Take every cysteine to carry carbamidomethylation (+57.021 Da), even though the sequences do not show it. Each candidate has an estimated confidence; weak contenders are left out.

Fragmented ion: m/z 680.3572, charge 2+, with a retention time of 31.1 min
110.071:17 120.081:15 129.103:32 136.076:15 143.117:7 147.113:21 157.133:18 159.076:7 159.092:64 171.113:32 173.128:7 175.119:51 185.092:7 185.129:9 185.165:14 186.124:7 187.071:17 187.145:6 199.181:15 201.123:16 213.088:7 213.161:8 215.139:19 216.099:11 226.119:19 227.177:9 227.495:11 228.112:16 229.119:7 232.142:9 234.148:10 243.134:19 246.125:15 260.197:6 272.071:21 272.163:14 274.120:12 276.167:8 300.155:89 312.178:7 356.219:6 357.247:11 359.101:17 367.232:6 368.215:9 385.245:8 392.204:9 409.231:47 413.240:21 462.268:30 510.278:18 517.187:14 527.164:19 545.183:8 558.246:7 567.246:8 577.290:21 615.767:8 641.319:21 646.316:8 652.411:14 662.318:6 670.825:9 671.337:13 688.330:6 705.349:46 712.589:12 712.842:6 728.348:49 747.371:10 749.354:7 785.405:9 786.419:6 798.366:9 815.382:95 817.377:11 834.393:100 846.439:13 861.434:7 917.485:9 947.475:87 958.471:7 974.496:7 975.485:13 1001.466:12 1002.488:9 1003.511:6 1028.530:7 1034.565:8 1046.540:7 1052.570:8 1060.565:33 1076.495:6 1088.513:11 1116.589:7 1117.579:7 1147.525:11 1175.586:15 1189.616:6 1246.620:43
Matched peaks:
175.119 y1
276.167 y2
462.268 y4
577.290 y5
705.349 y6
834.393 y7
947.475 y8
1060.565 y9
1189.616 y10
1246.620 y11
171.113 b2
300.155 b3
413.240 b4
688.330 y6-NH3
817.377 y7-NH3
143.117 a2
272.163 a3
385.245 a4
356.219 internal-ELL
Proposed peptide: IGELLEQDSVTR (prob. 99%)
Elemental formula: C57H98N16O22 | Calculated mass: 1358.7042 Da | Protein: ADP-ribosylhydrolase ARH3 (ADPRS, Q3SYV9) | Location: 250-261 | Order not shown by the fragments: S9-V10

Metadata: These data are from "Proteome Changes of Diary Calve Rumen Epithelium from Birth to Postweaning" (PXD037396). The sample under study is from Bos taurus. The sample: strain: Holstein; material: rumen epithelium. Protease for the digest: trypsin. The instrument was Q Exactive HF, and the fragmentation method was HCD.